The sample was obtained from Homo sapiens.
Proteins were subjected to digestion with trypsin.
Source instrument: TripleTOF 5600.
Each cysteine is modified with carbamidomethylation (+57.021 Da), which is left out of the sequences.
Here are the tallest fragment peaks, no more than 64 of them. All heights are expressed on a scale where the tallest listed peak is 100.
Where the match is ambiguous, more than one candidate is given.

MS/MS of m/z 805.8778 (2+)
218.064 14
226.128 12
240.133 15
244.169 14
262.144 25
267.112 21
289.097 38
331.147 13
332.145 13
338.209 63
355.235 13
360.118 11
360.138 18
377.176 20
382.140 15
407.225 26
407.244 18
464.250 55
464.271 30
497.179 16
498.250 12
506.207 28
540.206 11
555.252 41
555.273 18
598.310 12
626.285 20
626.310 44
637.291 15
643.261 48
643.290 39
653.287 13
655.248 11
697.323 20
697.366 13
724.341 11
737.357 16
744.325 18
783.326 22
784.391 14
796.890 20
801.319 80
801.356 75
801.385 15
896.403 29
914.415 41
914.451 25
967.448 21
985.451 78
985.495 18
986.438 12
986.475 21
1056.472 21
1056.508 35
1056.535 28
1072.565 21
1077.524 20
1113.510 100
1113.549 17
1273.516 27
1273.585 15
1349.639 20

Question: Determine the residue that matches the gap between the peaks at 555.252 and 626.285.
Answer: Observed 71.033, residue mass 71.037, matched to alanine (A).

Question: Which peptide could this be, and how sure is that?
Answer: (pyro)-QLLCGAAIGTHEDDK
Certainty: 99%

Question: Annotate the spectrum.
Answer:
262.144: y2
289.097: int(CGA)
338.209: b3
360.138: y3-17
506.207: y4
555.252: b5
626.285: b6
643.261: y5
697.323: b7
744.325: y6
783.326: y7-18
801.319: y7
896.403: y8-18
914.415: y8
967.448: y9-18
985.451: y9
1056.508: y10
1113.510: y11
1273.516: y12
1349.639: b13

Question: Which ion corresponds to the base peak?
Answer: The signal at m/z 1113.510 corresponds to y11, namely the last 11 residues (GAAIGTHEDDK), charge 1+.

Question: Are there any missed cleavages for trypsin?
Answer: No missed sites.

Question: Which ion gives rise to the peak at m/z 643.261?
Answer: m/z 643.261 corresponds to y5, i.e. the last 5 residues (HEDDK), charge 1+.

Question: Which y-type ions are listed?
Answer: y2, y4, y5, y6, y7, y8, y9, y10, y11 and y12.